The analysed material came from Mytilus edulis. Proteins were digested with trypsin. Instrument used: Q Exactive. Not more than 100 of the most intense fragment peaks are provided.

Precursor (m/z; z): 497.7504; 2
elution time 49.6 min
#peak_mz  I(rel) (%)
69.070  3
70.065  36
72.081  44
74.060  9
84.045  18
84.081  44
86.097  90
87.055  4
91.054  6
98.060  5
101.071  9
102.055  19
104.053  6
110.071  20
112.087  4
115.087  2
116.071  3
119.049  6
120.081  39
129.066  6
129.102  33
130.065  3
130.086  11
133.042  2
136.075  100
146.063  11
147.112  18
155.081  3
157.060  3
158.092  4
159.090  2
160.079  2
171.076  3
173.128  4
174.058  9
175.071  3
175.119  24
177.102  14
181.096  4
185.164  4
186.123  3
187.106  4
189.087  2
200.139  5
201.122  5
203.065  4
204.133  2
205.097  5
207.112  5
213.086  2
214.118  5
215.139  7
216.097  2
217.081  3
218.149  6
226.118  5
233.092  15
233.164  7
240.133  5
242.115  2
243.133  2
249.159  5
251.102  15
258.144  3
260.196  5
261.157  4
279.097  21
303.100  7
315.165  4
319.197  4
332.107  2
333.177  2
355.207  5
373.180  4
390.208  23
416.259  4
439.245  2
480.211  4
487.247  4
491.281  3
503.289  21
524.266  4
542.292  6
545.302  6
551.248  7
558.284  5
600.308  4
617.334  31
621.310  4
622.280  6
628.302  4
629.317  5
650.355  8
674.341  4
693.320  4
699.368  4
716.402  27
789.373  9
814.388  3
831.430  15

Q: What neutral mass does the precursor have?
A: That works out to 993.486 Da: (m/z − 1.00728) × 2.

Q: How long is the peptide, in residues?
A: It has 8 residues.

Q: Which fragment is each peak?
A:
175.12  y1
390.21  y3
503.29  y4
617.33  y5
716.40  y6
831.43  y7
279.10  b2
158.09  y1-NH3
373.18  y3-NH3
600.31  y5-NH3
251.10  a2
173.13  int IS-CO
186.12  int VN-CO
201.12  int IS
214.12  int VN
216.10  int SQ
315.17  int NIS
72.08  imm V
84.05  imm Q-NH3
86.10  imm L/I
87.06  imm N
101.07  imm Q
112.09  imm R-NH3
136.08  imm Y

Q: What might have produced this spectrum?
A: YDVNISQR
Reliability: high

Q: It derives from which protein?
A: SEC23-interacting protein,Phospholipase DDHD2 (MEDL_67739, A0A8S3VJI1), residues 336 to 343.